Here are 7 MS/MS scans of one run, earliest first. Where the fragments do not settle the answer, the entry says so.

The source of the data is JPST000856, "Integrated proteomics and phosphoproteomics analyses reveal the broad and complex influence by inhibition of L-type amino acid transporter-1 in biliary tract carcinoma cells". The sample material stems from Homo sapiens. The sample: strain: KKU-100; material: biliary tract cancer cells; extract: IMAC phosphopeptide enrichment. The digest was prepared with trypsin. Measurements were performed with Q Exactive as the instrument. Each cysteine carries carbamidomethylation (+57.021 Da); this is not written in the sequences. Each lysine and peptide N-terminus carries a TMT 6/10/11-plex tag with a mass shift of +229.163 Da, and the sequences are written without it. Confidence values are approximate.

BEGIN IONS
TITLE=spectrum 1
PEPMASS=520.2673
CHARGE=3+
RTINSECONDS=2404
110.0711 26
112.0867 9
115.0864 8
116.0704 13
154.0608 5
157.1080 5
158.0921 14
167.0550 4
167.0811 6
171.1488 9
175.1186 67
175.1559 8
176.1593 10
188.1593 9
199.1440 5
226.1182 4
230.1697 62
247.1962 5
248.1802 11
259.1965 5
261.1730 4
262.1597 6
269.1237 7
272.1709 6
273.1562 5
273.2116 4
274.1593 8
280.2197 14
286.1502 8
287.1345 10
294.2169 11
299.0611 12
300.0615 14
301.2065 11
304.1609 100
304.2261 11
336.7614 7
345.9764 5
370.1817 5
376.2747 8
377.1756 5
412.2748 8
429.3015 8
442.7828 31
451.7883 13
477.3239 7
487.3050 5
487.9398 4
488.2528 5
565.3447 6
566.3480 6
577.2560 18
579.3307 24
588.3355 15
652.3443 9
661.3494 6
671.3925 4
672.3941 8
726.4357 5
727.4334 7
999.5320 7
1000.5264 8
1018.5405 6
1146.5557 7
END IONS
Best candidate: KLS(ph)DASDER 98%
Intensity explained: 47%
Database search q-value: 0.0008
Order not fixed by the main ion series: L2-D4, A5-D7
What each peak is: R-NH3 immonium 112.0867, y1-H2O 157.1080, y1-NH3 158.0921, y1 175.1186, cleaved tag 230.1697, y2-H2O 286.1502, y2-NH3 287.1345, b1++ 294.2169, y2 304.1609, b4-H3PO4++ 442.7828, y5 577.2560, b7-H3PO4++ 579.3307

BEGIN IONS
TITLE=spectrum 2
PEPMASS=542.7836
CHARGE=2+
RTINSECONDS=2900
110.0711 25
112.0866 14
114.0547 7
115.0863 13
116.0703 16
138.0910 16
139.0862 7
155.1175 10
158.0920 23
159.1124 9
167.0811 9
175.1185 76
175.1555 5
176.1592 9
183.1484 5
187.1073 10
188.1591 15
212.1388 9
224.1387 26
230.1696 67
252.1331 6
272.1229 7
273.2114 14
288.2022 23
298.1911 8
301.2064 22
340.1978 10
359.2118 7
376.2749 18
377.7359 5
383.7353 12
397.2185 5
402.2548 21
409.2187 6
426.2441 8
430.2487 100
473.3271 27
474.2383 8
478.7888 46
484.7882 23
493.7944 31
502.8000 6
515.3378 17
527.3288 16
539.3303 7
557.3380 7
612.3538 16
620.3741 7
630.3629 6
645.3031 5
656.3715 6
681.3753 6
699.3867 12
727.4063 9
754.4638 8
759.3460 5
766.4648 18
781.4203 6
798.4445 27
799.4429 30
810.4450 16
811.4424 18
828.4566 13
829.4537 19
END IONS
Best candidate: AELSS(ph)IR 40%; alternatively AEISS(ph)IR 25%; alternatively AEIS(ph)SIR 10%
What each peak is for the first candidate: R-NH3 immonium 112.0866, y1-NH3 158.0920, y1 175.1185, cleaved tag 230.1696, a1 273.2114, y2 288.2022, b1 301.2064, a2 402.2548, b2 430.2487, p-H3PO4++ 493.7944, a3 515.3378, y5-H3PO4 557.3380, b4-H2O 612.3538, b4 630.3629, b5-H3PO4 699.3867

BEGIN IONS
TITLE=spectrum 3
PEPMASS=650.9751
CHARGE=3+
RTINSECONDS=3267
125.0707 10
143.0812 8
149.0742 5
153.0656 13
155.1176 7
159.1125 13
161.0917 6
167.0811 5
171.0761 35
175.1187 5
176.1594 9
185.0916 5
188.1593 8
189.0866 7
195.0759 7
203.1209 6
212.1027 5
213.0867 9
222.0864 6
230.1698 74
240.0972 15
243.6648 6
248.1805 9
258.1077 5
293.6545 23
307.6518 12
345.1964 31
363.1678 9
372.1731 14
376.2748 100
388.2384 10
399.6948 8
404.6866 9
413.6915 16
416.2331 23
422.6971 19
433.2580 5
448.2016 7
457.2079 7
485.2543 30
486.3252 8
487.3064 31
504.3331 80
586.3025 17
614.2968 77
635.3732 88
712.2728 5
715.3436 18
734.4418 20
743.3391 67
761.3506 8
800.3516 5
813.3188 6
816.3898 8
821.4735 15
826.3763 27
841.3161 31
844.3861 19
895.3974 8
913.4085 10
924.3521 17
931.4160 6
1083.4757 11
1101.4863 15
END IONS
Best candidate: DAS(ph)EETSTSVMQK 99%
Intensity explained: 66%
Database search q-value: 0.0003
Order not fixed by the main ion series: S3-E4, T6-T8
What each peak is: internal TS-CO 161.0917, internal TS-H2O 171.0761, internal TS 189.0866, cleaved tag 230.1698, b1 345.1964, y1 376.2748, a2 388.2384, b2 416.2331, b3-H3PO4 485.2543, y2-H2O 486.3252, y2-NH3 487.3064, y2 504.3331, b4-H3PO4 614.2968, y3 635.3732, b4 712.2728, y4 734.4418, b5-H3PO4 743.3391, a5 813.3188, y5 821.4735, b5 841.3161, b6-H3PO4 844.3861, b6-H2O 924.3521, b7-H3PO4 931.4160

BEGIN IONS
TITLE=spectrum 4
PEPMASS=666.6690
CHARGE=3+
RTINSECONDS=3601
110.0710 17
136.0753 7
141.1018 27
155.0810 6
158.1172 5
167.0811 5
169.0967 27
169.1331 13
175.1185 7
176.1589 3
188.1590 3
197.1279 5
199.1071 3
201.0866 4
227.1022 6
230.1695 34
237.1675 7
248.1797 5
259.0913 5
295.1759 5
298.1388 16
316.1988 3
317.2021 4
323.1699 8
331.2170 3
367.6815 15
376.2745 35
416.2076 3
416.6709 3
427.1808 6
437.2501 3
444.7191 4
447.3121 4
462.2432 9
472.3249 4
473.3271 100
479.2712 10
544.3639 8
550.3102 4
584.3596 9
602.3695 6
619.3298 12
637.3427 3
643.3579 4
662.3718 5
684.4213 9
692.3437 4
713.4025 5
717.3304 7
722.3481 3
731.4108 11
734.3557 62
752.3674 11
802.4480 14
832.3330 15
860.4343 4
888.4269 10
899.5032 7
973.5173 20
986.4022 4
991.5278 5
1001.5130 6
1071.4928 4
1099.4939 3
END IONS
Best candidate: no peptide assigned

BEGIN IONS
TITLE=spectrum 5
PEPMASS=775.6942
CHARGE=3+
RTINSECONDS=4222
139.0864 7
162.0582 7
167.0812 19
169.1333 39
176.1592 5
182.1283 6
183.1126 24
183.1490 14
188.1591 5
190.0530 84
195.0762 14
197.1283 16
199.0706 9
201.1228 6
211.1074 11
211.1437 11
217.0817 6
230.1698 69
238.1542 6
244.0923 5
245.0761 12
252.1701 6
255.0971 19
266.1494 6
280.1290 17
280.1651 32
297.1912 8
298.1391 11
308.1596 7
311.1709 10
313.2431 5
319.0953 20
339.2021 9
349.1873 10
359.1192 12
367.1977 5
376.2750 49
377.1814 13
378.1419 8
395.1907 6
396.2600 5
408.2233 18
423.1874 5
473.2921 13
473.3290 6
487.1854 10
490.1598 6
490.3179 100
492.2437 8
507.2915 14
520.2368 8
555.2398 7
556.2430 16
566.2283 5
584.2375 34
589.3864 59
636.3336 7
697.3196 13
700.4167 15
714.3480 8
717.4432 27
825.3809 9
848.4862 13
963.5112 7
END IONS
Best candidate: not identified

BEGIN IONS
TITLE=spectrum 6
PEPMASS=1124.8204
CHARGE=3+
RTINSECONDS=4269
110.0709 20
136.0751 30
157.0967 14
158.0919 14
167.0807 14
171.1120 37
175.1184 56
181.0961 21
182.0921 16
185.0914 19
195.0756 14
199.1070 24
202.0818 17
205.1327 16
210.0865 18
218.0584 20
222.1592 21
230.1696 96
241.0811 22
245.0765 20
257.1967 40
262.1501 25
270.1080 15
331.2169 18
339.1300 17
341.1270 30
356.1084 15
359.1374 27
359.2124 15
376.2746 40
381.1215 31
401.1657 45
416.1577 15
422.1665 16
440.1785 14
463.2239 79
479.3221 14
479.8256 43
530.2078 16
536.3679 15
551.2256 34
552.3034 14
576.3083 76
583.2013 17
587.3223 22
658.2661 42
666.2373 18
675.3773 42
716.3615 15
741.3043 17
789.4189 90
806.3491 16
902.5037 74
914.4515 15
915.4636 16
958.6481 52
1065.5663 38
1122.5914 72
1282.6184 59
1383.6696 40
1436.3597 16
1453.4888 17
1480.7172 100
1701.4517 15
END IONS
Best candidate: no confident match

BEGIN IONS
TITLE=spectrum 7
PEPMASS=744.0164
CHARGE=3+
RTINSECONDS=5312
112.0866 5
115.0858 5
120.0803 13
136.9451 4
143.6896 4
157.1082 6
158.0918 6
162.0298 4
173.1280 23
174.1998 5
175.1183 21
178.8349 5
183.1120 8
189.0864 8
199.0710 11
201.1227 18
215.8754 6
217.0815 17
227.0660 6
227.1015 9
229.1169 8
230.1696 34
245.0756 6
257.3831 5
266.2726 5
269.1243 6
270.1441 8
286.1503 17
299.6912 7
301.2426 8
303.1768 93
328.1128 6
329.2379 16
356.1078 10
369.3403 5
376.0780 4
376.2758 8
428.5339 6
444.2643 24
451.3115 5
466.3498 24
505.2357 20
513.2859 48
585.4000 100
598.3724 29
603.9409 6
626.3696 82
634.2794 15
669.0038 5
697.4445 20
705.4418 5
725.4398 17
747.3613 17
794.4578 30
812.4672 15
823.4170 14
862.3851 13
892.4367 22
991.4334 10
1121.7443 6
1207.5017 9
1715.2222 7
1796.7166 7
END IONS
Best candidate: VDS(ph)LVSLSEEDLESDQR 99%
Intensity explained: 63%
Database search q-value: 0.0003
Order not fixed by the main ion series: S3-V5, S6-L7, S8-E9, S14-D15
What each peak is: R-NH3 immonium 112.0866, y1-H2O 157.1082, y1-NH3 158.0918, internal SL-CO 173.1280, y1 175.1183, internal SL-H2O 183.1120, internal SE-CO 189.0864, internal SE-H2O 199.0710, internal SL 201.1227, internal SE 217.0815, internal ED-H2O 227.0660, internal DL 229.1169, cleaved tag 230.1696, internal ED 245.0756, y2-NH3 286.1503, a1 301.2426, y2 303.1768, b1 329.2379, b2 444.2643, y4 505.2357, b3-H3PO4 513.2859, b4-H3PO4 626.3696, y5 634.2794, b5-H3PO4 725.4398, y6 747.3613, b6-H3PO4 812.4672, b5 823.4170, y7 862.3851, b6-H2O 892.4367, y8 991.4334, y10 1207.5017